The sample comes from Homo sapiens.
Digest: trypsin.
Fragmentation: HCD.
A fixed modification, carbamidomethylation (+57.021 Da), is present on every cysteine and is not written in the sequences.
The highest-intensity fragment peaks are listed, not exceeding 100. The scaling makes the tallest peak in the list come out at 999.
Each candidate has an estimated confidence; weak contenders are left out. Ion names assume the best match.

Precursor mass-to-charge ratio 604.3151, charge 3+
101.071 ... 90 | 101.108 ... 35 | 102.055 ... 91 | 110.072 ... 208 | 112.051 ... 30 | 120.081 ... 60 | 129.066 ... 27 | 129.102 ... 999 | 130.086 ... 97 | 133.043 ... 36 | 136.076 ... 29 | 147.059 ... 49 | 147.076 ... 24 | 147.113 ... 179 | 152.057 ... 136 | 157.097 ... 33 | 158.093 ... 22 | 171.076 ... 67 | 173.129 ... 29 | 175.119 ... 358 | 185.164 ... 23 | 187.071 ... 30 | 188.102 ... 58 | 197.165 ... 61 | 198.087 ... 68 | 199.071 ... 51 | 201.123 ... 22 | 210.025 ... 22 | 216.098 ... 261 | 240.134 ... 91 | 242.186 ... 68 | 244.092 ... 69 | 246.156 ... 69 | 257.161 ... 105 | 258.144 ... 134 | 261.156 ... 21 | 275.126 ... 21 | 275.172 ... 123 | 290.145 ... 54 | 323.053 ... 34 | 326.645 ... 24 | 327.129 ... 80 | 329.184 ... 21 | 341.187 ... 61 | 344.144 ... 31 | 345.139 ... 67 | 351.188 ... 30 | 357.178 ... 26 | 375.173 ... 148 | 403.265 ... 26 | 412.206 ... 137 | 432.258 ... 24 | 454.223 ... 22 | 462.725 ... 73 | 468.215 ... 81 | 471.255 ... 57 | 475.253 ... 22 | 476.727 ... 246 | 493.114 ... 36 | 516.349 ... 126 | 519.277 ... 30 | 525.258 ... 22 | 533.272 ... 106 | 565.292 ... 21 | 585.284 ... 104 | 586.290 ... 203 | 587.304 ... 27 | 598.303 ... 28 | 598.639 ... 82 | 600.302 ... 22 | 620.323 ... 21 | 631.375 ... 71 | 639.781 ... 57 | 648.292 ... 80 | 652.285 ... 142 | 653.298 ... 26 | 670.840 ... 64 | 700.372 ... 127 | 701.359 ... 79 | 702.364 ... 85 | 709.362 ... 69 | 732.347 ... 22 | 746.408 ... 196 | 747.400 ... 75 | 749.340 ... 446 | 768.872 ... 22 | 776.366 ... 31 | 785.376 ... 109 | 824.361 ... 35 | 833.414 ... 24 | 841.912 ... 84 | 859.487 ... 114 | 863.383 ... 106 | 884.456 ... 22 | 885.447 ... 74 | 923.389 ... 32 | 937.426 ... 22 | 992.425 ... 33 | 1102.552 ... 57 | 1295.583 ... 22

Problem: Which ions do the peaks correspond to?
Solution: y1 +K at 147.113, y2 +Q at 275.172, y3 +K at 403.265, y4 +I at 516.349, y5 +D at 631.375, y6 +N(deam) at 746.408, y7 +L at 859.487, y10^2 +HNE at 620.323, y11^2 +T at 670.840, y13^2 +ND at 785.376, y14^2 +L at 841.912, b2 +KL at 242.186, b4 +ND at 471.255, b6 +TH at 709.362, b7^2 +N at 412.206, b8^2 +E at 476.727, b9^2 +L at 533.272, b11 +N(deam)D at 1295.583, b11^2 at 648.292, y1-H2O at 129.102, y1-NH3 at 130.086, y2-H2O at 257.161, y2-NH3 at 258.144, y13-H2O^2 at 776.366, y14-NH3^2 at 833.414, b4-NH3 at 454.223, b8-NH3^2 at 468.215, b11-NH3^2 at 639.781, a1 at 101.108, p-H2O^3 at 598.303, p-NH3^3 at 598.639, int. LN(deam)D at 344.144, int. NEL at 357.178, imm Q at 101.071, imm E at 102.055, imm H at 110.072

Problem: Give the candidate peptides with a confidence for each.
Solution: KLNDTHNELN(deam)DIKQK
Certainty: 0.99
Could also be: none in contention

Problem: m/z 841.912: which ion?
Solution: The signal at m/z 841.912 is annotated y14^2: the last 14 residues (LNDTHNELNDIKQK), charge 2+.